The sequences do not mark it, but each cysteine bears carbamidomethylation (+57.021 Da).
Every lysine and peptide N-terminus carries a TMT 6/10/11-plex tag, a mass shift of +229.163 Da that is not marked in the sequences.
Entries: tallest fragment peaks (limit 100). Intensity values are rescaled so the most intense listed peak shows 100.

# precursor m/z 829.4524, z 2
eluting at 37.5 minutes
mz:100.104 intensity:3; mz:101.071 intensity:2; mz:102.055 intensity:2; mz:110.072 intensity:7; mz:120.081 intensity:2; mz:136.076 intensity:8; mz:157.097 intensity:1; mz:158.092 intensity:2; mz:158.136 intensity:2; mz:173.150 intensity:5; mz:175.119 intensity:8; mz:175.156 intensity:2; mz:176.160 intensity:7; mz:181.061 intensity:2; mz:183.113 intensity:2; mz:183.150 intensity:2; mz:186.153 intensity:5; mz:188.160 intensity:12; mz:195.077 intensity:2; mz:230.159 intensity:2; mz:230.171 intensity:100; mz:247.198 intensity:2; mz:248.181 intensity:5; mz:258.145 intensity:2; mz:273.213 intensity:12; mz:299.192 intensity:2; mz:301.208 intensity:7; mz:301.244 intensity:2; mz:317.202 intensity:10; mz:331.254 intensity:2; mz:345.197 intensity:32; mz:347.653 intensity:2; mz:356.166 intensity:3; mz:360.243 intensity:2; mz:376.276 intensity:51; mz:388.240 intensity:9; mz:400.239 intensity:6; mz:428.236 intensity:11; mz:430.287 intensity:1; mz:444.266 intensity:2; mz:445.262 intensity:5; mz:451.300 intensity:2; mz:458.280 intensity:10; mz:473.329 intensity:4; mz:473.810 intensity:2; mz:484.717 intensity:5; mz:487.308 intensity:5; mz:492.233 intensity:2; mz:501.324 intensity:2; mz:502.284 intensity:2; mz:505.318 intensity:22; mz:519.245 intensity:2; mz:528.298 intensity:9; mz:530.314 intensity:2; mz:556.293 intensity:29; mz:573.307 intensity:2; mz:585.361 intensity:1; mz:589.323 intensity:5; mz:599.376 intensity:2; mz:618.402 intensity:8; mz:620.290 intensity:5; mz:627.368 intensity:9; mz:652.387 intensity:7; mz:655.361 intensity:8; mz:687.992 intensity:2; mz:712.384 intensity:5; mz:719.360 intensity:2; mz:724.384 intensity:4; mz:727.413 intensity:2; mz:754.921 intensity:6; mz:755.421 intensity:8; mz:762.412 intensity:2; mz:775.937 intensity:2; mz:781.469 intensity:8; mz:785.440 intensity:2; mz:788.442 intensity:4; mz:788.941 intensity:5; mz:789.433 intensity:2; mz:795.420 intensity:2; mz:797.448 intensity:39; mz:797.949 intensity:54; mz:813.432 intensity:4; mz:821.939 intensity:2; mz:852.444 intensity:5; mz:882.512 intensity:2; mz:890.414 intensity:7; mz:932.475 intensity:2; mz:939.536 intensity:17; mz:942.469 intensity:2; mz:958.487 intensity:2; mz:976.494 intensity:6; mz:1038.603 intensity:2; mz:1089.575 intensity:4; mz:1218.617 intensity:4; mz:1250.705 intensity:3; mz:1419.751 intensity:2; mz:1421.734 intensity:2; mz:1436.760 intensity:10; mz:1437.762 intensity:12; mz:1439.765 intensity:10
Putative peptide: DM(ox)QVGTYIEK (prob. 0.99)
Modified residues: oxidation on M2; Chemical formula: C67[13C]8H122N14[15N]2O23S; Mass error: +6.3 ppm; Explained intensity: 60%; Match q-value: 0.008; Source protein: NADH-ubiquinone oxidoreductase 75 kDa subunit, mitochondrial (Ndufs1, Q91VD9); Location: 203-212; Protein's organism: Mus musculus; Precursor neutral mass: 1656.890 Da; Order taken from the database: none
Interpreted peaks:
376.28: y1
505.32: y2
618.40: y3
781.47: y4
882.51: y5
939.54: y6
1038.60: y7
345.20: b1
492.23: b2
620.29: b3
719.36: b4
487.31: y2-H2O
428.24: b2-CH4SO
556.29: b3-CH4SO
655.36: b4-CH4SO
712.38: b5-CH4SO
813.43: b6-CH4SO
976.49: b7-CH4SO
1089.58: b8-CH4SO
1218.62: b9-CH4SO
317.20: a1
797.45: precursor-CH4SO 2+
258.15: VGT internal
101.07: Imm-Q
102.06: Imm-E
136.08: Imm-Y
230.17: tag ion
797.95: precursor-CH4SO 2+ isotope

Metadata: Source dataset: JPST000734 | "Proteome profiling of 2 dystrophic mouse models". The sample was sourced from Mus musculus. Sample conditions: strain: C57BL/6 background; material: tibialis anterior muscle; health: mixed: healthy and Duchenne muscular dystrophy models; multiplexed genotypes: wild type, mdx, mdx52 (3 mice each); fraction: IEF fraction 36. Protease used: trypsin. The measurements used Q Exactive as the mass spectrometer and HCD for fragmentation.